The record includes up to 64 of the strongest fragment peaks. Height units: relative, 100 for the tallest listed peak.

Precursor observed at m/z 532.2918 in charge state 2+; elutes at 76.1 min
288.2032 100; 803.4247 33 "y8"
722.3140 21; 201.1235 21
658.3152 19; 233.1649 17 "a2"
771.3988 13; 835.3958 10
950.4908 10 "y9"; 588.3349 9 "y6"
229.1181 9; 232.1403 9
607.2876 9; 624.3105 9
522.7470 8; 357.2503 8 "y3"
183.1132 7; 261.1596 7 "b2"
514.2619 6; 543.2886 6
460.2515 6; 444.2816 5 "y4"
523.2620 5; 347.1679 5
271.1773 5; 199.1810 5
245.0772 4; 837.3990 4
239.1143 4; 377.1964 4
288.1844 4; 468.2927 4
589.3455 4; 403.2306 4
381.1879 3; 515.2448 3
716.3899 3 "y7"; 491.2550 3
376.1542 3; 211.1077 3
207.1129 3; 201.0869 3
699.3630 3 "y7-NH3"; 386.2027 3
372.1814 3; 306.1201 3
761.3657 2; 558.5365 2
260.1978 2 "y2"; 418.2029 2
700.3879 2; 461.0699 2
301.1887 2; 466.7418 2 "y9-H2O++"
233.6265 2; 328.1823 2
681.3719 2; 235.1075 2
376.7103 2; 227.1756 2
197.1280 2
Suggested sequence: IFSQGSSPLK
Chance of being right: 99%
Mods: none
Elemental formula: C48H78N12O15
Monoisotopic mass: 1062.5710 Da
Precursor mass error: -1.8 ppm
Intensity explained: 22%
Cleavages seen: 7 of 9
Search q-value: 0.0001
Species: Chlorobaculum tepidum
Looks chimeric with: EVIDM[Oxidation]LDGR, charge 2, m/z 532.26; its peaks: 229.1181 -> b2, 232.1403 -> y2, 347.1679 -> y3, 460.2515 -> y4, 607.2876 -> y5, 722.3140 -> y6, 835.3958 -> y7

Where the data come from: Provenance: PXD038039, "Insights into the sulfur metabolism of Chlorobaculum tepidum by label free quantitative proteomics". Sampled organism(s): Chlorobaculum tepidum TLS. The sample: material: whole cell lysate; time: 40 hours post incubation. The proteins underwent trypsin digestion. The fragments were produced by HCD.